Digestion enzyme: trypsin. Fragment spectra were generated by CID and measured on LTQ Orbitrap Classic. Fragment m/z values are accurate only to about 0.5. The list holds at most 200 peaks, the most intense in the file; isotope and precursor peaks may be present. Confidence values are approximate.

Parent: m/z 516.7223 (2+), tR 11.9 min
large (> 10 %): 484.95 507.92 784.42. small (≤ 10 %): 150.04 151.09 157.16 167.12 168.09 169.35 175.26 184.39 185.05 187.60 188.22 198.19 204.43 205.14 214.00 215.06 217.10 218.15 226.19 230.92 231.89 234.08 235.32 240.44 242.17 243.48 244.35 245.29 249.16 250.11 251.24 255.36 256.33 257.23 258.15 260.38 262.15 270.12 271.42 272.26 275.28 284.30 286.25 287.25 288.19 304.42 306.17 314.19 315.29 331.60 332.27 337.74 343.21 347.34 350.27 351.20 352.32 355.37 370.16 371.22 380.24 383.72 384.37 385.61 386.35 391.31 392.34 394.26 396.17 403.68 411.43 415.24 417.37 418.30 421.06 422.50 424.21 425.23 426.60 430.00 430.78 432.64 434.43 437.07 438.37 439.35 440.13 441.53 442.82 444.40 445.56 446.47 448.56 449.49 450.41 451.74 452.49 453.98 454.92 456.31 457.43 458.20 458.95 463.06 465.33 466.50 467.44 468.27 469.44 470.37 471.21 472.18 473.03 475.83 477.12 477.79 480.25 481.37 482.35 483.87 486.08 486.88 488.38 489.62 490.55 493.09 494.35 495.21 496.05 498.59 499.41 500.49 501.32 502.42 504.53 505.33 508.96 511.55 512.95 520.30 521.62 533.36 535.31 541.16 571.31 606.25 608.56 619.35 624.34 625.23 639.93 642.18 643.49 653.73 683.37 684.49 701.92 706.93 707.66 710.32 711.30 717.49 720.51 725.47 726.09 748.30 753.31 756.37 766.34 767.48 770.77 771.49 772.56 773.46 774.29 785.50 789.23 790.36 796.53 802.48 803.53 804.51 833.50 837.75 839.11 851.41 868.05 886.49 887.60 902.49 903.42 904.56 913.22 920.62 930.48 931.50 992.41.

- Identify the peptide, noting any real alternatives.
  {"TM(ox)TYEM(ox)PK": "99%"}

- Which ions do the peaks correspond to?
  249.16: b2; 350.27: b3; 351.20: b3 iso1; 507.92: prec-18^2; 683.37: y5; 684.49: y5 iso1; 766.34: y6-18; 767.48: y6-18 iso1; 784.42: y6; 785.50: y6 iso1